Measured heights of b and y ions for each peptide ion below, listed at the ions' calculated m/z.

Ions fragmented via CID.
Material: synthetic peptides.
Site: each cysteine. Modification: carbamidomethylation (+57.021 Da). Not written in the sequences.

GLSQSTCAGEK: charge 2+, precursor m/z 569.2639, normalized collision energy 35
[171.113,12] [b2];[258.145,13] [b3];[276.155,4] [y2];
[333.150,19] [y6(2+)];[333.177,19] [y3];[386.203,6] [b4];
[404.214,13] [y4];[440.695,7] [y8(2+)];[484.211,100] [y9(2+)];
[564.245,9] [y5];[574.283,1] [b6];[665.292,23] [y6];
[734.314,9] [b7];[752.324,51] [y7];[805.351,13] [b8];
[862.372,5] [b9];[880.383,9] [y8];[967.415,23] [y9];
[991.415,29] [b10]

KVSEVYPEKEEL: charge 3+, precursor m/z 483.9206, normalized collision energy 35
[158.105,1] [b3(2+)];[228.171,1] [b2];[261.145,1] [y2];
[272.160,1] [b5(2+)];[315.203,1] [b3];[324.166,1] [y5(2+)];
[353.692,16] [b6(2+)];[372.692,100] [y6(2+)];[402.219,2] [b7(2+)];
[444.245,1] [b4];[454.224,10] [y7(2+)];[503.758,1] [y8(2+)];
[518.282,1] [y4];[543.314,43] [b5];[595.309,3] [b10(2+)];
[611.796,1] [y10(2+)];[647.325,3] [y5];[659.830,43] [b11(2+)];
[706.377,40] [b6];[744.377,48] [y6];[803.430,1] [b7];
[907.441,1] [y7];[932.472,1] [b8]

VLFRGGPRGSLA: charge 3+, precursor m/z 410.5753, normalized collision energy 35
[203.139,1] [y2];[213.160,6] [b2];[252.150,1] [y5(2+)];
[258.668,1] [b4(2+)];[287.179,1] [b5(2+)];[300.677,1] [y6(2+)];
[315.690,1] [b6(2+)];[347.193,1] [y4];[360.228,1] [b3];
[364.216,1] [b7(2+)];[435.749,1] [y9(2+)];[442.267,1] [b8(2+)];
[470.777,1] [b9(2+)];[503.294,1] [y5];[509.283,75] [y10(2+)];
[514.293,6] [b10(2+)];[516.329,1] [b4];[565.825,9] [y11(2+)];
[570.835,100] [b11(2+)];[600.346,1] [y6];[630.372,1] [b6];
[657.368,1] [y7];[714.389,1] [y8]

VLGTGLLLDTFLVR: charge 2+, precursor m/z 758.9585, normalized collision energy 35
[270.181,2] [b3];[274.187,4] [y2];[371.229,4] [b4];
[387.271,4] [y3];[428.250,10] [b5];[432.253,1] [y7(2+)];
[534.340,14] [y4];[541.334,14] [b6];[545.337,3] [y9(2+)];
[624.372,75] [y11(2+)];[635.388,18] [y5];[652.882,20] [y12(2+)];
[654.419,25] [b7];[709.424,19] [y13(2+)];[750.414,100] [y6];
[767.503,6] [b8];[863.499,80] [y7];[882.529,5] [b9];
[976.583,50] [y8];[983.577,5] [b10];[1089.667,12] [y9];
[1130.646,5] [b11];[1146.688,19] [y10];[1243.730,4] [b12];
[1247.736,4] [y11];[1304.757,7] [y12];[1342.798,12] [b13]

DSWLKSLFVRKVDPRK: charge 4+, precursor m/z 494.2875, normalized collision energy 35
[147.113,1] [y1];[152.111,1] [y2(2+)];[200.637,46] [y3(2+)];
[203.066,3] [b2];[205.459,1] [y5(3+)];[248.157,1] [y6(3+)];
[258.150,1] [y4(2+)];[300.191,1] [y7(3+)];[303.214,2] [y2];
[307.685,1] [y5(2+)];[315.666,1] [b5(2+)];[333.214,1] [y8(3+)];
[359.182,1] [b6(2+)];[382.237,9] [y9(3+)];[389.146,4] [b3];
[400.267,55] [y3];[411.564,1] [b10(3+)];[415.724,2] [b7(2+)];
[419.931,2] [y10(3+)];[448.942,7] [y11(3+)];[454.263,1] [b11(3+)];
[499.317,2] [y8(2+)];[502.230,3] [b4];[515.294,1] [y4];
[538.792,2] [b9(2+)];[572.851,8] [y9(2+)];[591.361,11] [y14(3+)];
[610.012,4] [b15(3+)];[614.362,3] [y5];[616.843,13] [b10(2+)];
[620.372,6] [y15(3+)];[629.393,2] [y10(2+)];[630.325,2] [b5];
[672.909,9] [y11(2+)];[680.890,2] [b11(2+)];[717.357,3] [b6];
[730.425,13] [b12(2+)];[736.957,2] [y12(2+)];[742.457,1] [y6];
[787.938,100] [b13(2+)];[793.499,1] [y13(2+)];[830.441,2] [b7];
[836.464,1] [b14(2+)];[898.558,1] [y7];[914.515,1] [b15(2+)];
[930.054,1] [y15(2+)];[977.509,1] [b8];[997.627,1] [y8];
[1076.578,1] [b9];[1360.774,1] [b11]

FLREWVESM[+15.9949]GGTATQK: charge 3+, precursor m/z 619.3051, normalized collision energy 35
[209.134,1] [b3(2+)];[224.132,1] [y4(2+)];[261.160,3] [b2];
[273.655,1] [b4(2+)];[275.171,4] [y2];[303.166,3] [y6(2+)];
[366.695,1] [b5(2+)];[376.219,11] [y3];[405.195,10] [y8(2+)];
[416.229,13] [b6(2+)];[417.261,6] [b3];[447.256,8] [y4];
[448.711,23] [y9(2+)];[480.751,8] [b7(2+)];[513.232,13] [y10(2+)];
[524.267,12] [b8(2+)];[546.303,15] [b4];[548.304,15] [y5];
[562.766,14] [y11(2+)];[597.784,100] [b9(2+)];[605.325,27] [y6];
[626.295,5] [b10(2+)];[654.806,6] [b11(2+)];[655.806,4] [y12(2+)];
[662.347,45] [y7];[705.330,17] [b12(2+)];[720.327,8] [y13(2+)];
[732.383,59] [b5];[740.848,13] [b13(2+)];[791.372,14] [b14(2+)];
[798.378,13] [y14(2+)];[809.382,16] [y8];[831.451,25] [b6];
[854.920,12] [y15(2+)];[855.401,19] [b15(2+)];[896.414,10] [y9];
[960.494,19] [b7];[1025.457,7] [y10];[1047.526,6] [b8];
[1124.525,1] [y11];[1194.561,1] [b9];[1308.604,1] [b11];
[1409.652,1] [b12]

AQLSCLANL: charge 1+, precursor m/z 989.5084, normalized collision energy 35
[313.187,3] [b3];[317.182,2] [y3];[400.219,3] [b4];
[430.266,1] [y4];[560.250,15] [b5];[590.297,16] [y5];
[673.334,41] [b6];[677.329,19] [y6];[744.371,100] [b7];
[790.413,27] [y7];[858.414,80] [b8];[918.471,3] [y8]